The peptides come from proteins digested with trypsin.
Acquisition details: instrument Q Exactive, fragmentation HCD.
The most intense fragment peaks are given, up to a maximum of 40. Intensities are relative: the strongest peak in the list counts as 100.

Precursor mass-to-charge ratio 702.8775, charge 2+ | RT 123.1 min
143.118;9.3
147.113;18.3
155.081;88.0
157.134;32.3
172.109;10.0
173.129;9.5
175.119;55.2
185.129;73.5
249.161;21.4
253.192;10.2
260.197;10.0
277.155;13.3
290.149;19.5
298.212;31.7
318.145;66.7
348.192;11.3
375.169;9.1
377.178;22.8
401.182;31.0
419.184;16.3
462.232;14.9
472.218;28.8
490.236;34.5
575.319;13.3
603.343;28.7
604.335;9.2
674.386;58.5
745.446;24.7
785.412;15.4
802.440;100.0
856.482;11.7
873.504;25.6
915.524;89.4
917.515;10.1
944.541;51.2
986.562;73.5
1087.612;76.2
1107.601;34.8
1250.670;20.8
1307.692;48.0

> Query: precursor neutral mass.
Evaluating 2 × (m/z − 1.00728) gives 1403.740 Da.

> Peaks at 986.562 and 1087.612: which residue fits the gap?
Observed 101.050, residue mass 101.048, matched to threonine (T).

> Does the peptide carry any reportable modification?
No modifications to list.

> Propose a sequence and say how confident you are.
PGYTAIQALLSDR (0.99)

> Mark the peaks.
- 155.08: b(2)
- 157.13: AI-CO internal
- 175.12: y(1)
- 185.13: AI internal
- 290.15: y(2)
- 298.21: ALL internal
- 318.15: b(3)
- 377.18: y(3)
- 401.18: b(4)-H2O
- 462.23: a(5)
- 472.22: b(5)-H2O
- 490.24: b(5)
- 603.34: y(5)
- 674.39: y(6)
- 785.41: y(7)-NH3
- 802.44: y(7)
- 915.52: y(8)
- 986.56: y(9)
- 1087.61: y(10)
- 1250.67: y(11)
- 1307.69: y(12)

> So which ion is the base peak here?
You are looking at y(7) at m/z 802.440, which corresponds to the last 7 residues (QALLSDR), charge 1+.

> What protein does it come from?
NADPH:adrenodoxin oxidoreductase, mitochondrial (Fdxr, P56522), residues 439 to 451.